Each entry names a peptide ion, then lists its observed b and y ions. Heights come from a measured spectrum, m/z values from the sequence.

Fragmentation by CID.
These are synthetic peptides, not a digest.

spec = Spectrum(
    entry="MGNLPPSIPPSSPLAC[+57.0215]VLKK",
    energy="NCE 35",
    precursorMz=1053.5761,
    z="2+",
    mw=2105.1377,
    masses=[388.292, 416.196, 513.249, 648.871, 697.334, 810.418, 845.982, 902.524, 907.471, 928.565, 980.523, 988.056, 1004.523, 1102.629, 1199.682, 1296.734, 1409.818, 1593.903, 1690.956],
    heights=[0.01, 0.02, 0.01, 0.02, 0.03, 0.27, 0.64, 0.02, 0.04, 0.03, 0.01, 0.01, 0.02, 0.02, 0.03, 1.00, 0.03, 0.06, 0.08],
    ann=["y3", "b4", "b5", "y12^2", "b7", "b8", "y16^2", "y17^2", "b9", "y8", "b19^2", "y19^2", "b10", "y10", "y11", "y12", "y13", "y15", "y16"]
)

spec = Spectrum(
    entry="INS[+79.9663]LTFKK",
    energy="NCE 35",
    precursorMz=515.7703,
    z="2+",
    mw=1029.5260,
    masses=[147.113, 228.134, 275.208, 318.708, 395.133, 402.207, 422.276, 442.717, 459.228, 508.217, 523.324, 609.264, 636.408, 756.333, 803.406, 884.428, 917.449],
    heights=[0.08, 0.64, 0.24, 0.02, 0.25, 0.25, 0.35, 0.02, 1.00, 0.38, 0.55, 0.07, 0.61, 0.04, 0.73, 0.18, 0.25],
    ann=["y1", "b2", "y2", "y5^2", "b3", "y6^2", "y3", "b7^2", "y7^2", "b4", "y4", "b5", "y5", "b6", "y6", "b7", "y7"]
)

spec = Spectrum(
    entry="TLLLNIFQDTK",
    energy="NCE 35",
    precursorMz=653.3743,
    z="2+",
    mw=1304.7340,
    masses=[215.139, 248.160, 328.223, 363.187, 441.307, 489.766, 491.246, 546.308, 555.350, 602.850, 638.314, 668.434, 751.398, 815.503, 865.441, 943.561, 978.525, 1058.588, 1091.609, 1159.636],
    heights=[0.22, 0.10, 0.43, 0.25, 0.21, 0.02, 0.25, 0.53, 0.11, 0.05, 0.78, 0.20, 0.25, 0.09, 1.00, 0.16, 0.71, 0.13, 0.82, 0.14],
    ann=["b2", "y2", "b3", "y3", "b4", "y8^2", "y4", "y9^2", "b5", "y10^2", "y5", "b6", "y6", "b7", "y7", "b8", "y8", "b9", "y9", "b10"]
)

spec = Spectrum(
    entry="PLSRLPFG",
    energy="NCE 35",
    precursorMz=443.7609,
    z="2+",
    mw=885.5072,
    masses=[211.144, 223.108, 284.184, 295.176, 298.176, 320.160, 332.711, 395.235, 406.245, 433.245, 454.277, 567.361, 589.346, 676.378, 789.462],
    heights=[0.20, 0.03, 0.02, 0.01, 0.03, 0.16, 0.14, 0.02, 0.47, 0.05, 0.04, 0.23, 0.05, 1.00, 0.18],
    ann=["b2", "y2", "b5^2", "y5^2", "b3", "y3", "b6^2", "y7^2", "b7^2", "y4", "b4", "b5", "y5", "y6", "y7"]
)

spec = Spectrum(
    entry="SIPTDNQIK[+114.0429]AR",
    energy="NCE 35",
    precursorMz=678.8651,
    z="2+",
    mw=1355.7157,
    masses=[488.294, 578.807, 601.378, 843.480, 1156.607],
    heights=[0.02, 1.00, 0.01, 0.01, 0.02],
    ann=["y3", "y9^2", "y4", "y6", "y9"]
)

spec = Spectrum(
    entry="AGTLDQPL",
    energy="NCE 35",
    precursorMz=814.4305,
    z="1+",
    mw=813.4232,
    masses=[343.198, 357.213, 458.225, 472.240, 585.324, 586.283, 683.336, 686.372],
    heights=[0.02, 0.07, 0.08, 0.03, 0.02, 1.00, 0.05, 0.02],
    ann=["b4", "y3", "b5", "y4", "y5", "b6", "b7", "y6"]
)

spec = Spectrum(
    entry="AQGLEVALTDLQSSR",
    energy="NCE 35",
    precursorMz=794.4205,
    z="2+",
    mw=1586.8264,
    masses=[257.124, 262.151, 349.183, 370.208, 460.246, 477.242, 499.251, 590.326, 598.320, 666.362, 669.357, 694.873, 705.353, 758.902, 782.441, 806.400, 883.488, 919.484, 990.521, 998.515, 1089.590, 1111.599, 1218.632, 1239.658, 1326.690, 1331.717, 1388.738, 1413.722],
    heights=[0.04, 0.04, 0.19, 0.06, 0.01, 0.22, 0.10, 0.26, 0.20, 0.02, 0.23, 0.05, 0.63, 0.01, 0.36, 0.95, 0.20, 0.77, 1.00, 0.14, 0.45, 0.13, 0.33, 0.18, 0.05, 0.03, 0.16, 0.02],
    ann=["b3", "y2", "y3", "b4", "y8^2", "y4", "b5", "y5", "b6", "y12^2", "b7", "y13^2", "y6", "y14^2", "b8", "y7", "b9", "y8", "y9", "b10", "y10", "b11", "y11", "b12", "b13", "y12", "y13", "b14"]
)

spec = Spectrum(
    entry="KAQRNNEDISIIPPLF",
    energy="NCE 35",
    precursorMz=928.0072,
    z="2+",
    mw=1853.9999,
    masses=[376.223, 473.276, 586.360, 635.331, 691.873, 740.399, 786.476, 788.926, 841.427, 845.468, 899.560, 956.454, 1069.538, 1269.655, 1382.739],
    heights=[0.04, 0.69, 0.04, 0.04, 0.07, 0.04, 0.01, 0.04, 0.02, 0.16, 0.03, 0.06, 0.05, 0.09, 1.00],
    ann=["y3", "y4", "y5", "b11^2", "b12^2", "b13^2", "y7", "b14^2", "b7", "b15^2", "y8", "b8", "b9", "b11", "b12"]
)

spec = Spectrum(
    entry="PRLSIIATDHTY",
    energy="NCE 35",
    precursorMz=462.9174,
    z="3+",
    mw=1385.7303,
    masses=[182.081, 227.642, 254.161, 283.129, 284.184, 318.635, 340.726, 354.153, 367.245, 376.245, 410.695, 420.188, 426.769, 454.277, 484.282, 510.753, 535.215, 552.812, 567.361, 603.336, 636.262, 645.346, 680.445, 707.299, 751.482, 820.384],
    heights=[0.19, 0.04, 0.02, 0.05, 0.09, 0.14, 0.59, 0.33, 0.10, 0.48, 0.23, 0.05, 0.14, 0.67, 0.04, 0.02, 0.24, 0.06, 1.00, 0.42, 0.54, 0.06, 0.33, 0.69, 0.06, 0.03],
    ann=["y1", "b4^2", "b2", "y2", "b5^2", "y5^2", "b6^2", "y6^2", "b3", "b7^2", "y7^2", "y3", "b8^2", "b4", "b9^2", "y9^2", "y4", "b10^2", "b5", "b11^2", "y5", "y11^2", "b6", "y6", "b7", "y7"]
)

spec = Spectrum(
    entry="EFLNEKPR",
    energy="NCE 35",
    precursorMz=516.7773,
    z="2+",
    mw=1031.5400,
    masses=[175.119, 265.158, 272.172, 277.118, 322.180, 378.722, 390.202, 400.267, 429.721, 452.256, 504.245, 529.309, 633.288, 643.352, 756.436, 761.383, 858.436, 903.505],
    heights=[0.13, 0.01, 1.00, 0.31, 0.34, 0.94, 0.08, 0.91, 0.06, 1.00, 0.12, 0.43, 0.21, 0.85, 0.56, 0.11, 0.05, 0.03],
    ann=["y1", "y4^2", "y2", "b2", "y5^2", "y6^2", "b3", "y3", "b7^2", "y7^2", "b4", "y4", "b5", "y5", "y6", "b6", "b7", "y7"]
)